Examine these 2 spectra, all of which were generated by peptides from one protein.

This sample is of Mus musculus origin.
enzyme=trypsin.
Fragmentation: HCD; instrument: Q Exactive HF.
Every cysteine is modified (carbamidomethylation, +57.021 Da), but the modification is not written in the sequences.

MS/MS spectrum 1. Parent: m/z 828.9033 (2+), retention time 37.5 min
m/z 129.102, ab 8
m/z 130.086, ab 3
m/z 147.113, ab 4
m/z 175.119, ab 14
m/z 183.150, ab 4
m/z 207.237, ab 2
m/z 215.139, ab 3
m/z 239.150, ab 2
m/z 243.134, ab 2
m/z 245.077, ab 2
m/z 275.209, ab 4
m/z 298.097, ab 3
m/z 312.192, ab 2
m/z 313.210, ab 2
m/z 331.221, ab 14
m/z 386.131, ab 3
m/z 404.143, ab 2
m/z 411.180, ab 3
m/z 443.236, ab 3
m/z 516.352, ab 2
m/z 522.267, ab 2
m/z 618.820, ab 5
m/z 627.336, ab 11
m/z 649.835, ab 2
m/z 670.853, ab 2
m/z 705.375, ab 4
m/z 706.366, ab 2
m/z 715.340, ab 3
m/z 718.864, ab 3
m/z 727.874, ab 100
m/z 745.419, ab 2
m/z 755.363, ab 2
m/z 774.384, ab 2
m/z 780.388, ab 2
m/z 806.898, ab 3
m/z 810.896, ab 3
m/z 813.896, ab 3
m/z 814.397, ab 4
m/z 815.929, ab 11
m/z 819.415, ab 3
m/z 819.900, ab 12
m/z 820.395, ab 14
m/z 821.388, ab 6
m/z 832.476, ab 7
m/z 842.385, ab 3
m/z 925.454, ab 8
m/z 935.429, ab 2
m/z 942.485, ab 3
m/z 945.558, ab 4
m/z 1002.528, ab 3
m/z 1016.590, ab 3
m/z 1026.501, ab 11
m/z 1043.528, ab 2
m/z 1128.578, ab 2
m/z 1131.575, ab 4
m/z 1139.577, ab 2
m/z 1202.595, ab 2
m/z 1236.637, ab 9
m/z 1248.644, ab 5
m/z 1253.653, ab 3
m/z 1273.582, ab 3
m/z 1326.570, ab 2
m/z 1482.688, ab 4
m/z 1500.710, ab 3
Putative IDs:
1. SDGGSPITGYYVERR: 0.99
Fragment annotation: 175.119: y1, 215.139: internal IT, 312.192: internal PIT, 313.210: y2-H2O, 331.221: y2, 386.131: b5-H2O, 404.143: b5, 443.236: y3-NH3, 522.267: y8^2, 618.820: y10-NH3^2, 627.336: y10^2, 670.853: y11^2, 705.375: y5-NH3, 718.864: y13-H2O^2, 727.874: y13^2, 819.900: precursor-H2O^2, 820.395: precursor-NH3^2, 925.454: y7-NH3, 942.485: y7, 1026.501: y8-NH3, 1043.528: y8, 1139.577: y9-NH3, 1236.637: y10-NH3, 1482.688: b14

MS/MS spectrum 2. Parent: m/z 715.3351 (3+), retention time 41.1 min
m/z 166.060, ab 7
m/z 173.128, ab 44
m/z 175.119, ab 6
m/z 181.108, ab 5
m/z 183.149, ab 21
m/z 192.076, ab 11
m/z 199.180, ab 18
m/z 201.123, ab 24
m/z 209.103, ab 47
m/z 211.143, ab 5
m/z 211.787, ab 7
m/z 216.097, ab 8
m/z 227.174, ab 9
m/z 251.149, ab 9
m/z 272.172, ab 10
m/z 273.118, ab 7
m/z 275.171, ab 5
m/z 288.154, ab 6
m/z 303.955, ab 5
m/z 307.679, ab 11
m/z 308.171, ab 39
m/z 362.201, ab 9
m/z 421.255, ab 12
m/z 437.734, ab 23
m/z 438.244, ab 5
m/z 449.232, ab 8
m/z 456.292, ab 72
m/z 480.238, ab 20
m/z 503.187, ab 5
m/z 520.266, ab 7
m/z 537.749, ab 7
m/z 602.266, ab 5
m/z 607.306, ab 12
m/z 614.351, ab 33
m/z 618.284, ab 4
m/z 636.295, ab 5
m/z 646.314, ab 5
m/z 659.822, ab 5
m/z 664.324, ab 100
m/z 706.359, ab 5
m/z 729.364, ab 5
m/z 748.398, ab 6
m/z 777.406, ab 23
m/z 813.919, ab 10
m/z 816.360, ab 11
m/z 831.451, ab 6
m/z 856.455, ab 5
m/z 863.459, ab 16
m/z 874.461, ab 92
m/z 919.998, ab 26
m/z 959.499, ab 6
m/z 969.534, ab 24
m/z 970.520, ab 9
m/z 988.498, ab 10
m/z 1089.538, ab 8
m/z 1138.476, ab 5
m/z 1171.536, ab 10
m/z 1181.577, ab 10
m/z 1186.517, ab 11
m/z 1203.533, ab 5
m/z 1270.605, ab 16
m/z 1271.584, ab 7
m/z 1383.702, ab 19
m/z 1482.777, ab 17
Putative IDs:
1. SLSGQYSCTATNPIGSASSGAK: 0.99
Fragment annotation: 173.128: a2, 201.123: b2, 216.097: internal GSA, 273.118: internal SGQ, 275.171: y3, 288.154: b3, 362.201: y4, 437.734: y10^2, 449.232: y5, 520.266: y6, 607.306: y7, 618.284: b6-H2O, 636.295: b6, 646.314: y8-H2O, 664.324: y8, 777.406: y9, 856.455: y10-H2O, 874.461: y10, 988.498: y11, 1089.538: y12, 1138.476: b11-H2O

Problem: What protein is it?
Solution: Titin (Ttn, A2ASS6).